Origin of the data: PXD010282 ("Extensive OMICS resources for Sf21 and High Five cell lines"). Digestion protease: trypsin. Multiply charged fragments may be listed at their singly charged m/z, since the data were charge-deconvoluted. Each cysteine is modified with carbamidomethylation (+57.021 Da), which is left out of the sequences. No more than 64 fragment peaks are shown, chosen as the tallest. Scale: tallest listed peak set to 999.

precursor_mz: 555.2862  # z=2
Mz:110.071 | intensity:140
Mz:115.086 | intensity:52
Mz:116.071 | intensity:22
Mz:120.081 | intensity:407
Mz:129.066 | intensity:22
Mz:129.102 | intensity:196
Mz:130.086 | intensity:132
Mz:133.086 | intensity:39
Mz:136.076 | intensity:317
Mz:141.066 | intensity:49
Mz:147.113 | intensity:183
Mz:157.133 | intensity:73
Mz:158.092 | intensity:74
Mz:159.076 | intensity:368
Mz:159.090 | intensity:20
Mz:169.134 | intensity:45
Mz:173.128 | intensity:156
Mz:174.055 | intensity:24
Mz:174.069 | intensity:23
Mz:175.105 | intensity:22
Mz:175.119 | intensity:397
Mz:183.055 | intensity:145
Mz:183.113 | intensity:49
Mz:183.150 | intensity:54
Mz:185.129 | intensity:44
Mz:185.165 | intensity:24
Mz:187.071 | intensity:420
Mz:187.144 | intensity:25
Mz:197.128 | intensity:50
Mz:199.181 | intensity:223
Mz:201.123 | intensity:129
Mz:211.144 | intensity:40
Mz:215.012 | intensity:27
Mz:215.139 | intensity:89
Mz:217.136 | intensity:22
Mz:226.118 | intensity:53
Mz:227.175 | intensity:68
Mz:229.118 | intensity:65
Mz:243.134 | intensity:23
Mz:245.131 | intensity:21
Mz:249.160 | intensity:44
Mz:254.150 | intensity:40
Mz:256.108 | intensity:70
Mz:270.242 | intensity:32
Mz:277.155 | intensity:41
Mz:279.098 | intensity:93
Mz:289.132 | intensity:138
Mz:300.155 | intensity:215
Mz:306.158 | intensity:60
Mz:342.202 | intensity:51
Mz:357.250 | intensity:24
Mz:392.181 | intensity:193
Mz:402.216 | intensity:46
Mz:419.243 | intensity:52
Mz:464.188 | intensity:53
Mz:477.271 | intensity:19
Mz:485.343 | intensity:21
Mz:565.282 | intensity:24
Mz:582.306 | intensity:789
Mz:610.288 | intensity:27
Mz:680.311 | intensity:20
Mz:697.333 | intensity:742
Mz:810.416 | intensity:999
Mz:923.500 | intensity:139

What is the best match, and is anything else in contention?
  DAIIDYLMR - secure

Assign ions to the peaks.
Y immonium 136.076; internal AI-CO 157.133; y1-NH3 158.092; a2 159.076; y1 175.119; internal AI 185.129; b2 187.071; internal II-CO 199.181; internal ID-CO 201.123; internal LM-CO 217.136; internal II 227.175; internal ID 229.118; internal LM 245.131; internal YL-CO 249.160; internal YL 277.155; internal DY 279.098; y2-NH3 289.132; b3 300.155; y2 306.158; internal IID 342.202; internal IDY 392.181; y3-NH3 402.216; y3 419.243; y4-NH3 565.282; y4 582.306; y5-NH3 680.311; y5 697.333; y6 810.416; y7 923.500